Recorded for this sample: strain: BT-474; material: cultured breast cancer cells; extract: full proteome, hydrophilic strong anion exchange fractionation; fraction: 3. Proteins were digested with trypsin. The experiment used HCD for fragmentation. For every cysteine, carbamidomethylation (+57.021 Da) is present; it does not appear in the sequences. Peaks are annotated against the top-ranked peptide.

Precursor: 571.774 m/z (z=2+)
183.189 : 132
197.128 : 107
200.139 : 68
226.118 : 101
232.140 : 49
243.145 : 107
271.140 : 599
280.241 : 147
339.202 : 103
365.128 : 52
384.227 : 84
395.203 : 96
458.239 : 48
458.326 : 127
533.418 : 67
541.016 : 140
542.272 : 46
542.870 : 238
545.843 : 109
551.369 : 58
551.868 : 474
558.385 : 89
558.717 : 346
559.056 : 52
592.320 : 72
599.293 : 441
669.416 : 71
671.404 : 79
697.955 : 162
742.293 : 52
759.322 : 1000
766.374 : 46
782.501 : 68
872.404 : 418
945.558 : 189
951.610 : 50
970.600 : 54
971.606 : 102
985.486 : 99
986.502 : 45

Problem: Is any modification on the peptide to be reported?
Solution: The answer is yes: carbamylation on the N-terminus.

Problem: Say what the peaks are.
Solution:
y(6): 759.322
b(2): 271.140
y(5): 599.293
y(7): 872.404
a(2): 243.145
y(8): 985.486
y(3): 395.203
b(3): 384.227
internal CGF: 365.128
y(6)-NH3: 742.293
y(2): 232.140
y(4): 542.272

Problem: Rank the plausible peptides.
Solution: [Carbamyl]-NLLCGFYGR
Assignment confidence: 0.99

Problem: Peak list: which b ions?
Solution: b2 and b3.